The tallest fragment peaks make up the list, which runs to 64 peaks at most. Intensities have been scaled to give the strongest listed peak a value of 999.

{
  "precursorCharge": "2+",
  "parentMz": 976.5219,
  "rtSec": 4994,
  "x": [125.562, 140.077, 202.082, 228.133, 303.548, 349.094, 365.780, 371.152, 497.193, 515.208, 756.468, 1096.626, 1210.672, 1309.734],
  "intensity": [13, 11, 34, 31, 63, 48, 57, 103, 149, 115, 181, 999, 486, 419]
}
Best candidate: NLSAGEAVNPGWLGANLLR [good]
Mods: none; Chemical formula: C86H138N26O26; Precursor error: +0.9 ppm; Explained intensity: 78%; Bond coverage: 5 of 18; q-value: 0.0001; Protein match: Uncharacterized protein (CHLRE_11g467759v5, A0A2K3D7X5); Precursor neutral mass: 1951.029 Da
Fragment matches: 228.133 [b(2)], 756.468 [y(7)], 1096.626 [y(10)], 1210.672 [y(11)], 1309.734 [y(12)]

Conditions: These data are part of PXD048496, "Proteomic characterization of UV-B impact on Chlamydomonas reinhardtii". Origin (species): Chlamydomonas reinhardtii. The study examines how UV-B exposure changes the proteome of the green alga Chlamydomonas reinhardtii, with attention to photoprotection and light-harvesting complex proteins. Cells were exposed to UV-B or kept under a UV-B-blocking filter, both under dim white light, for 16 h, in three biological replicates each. Sample conditions: material: cells, membrane-enriched pellet; treatment: control (UV-B blocked); time: 16 h; medium: High Salt Medium. Enzyme: trypsin. The instrument used was Q Exactive HF.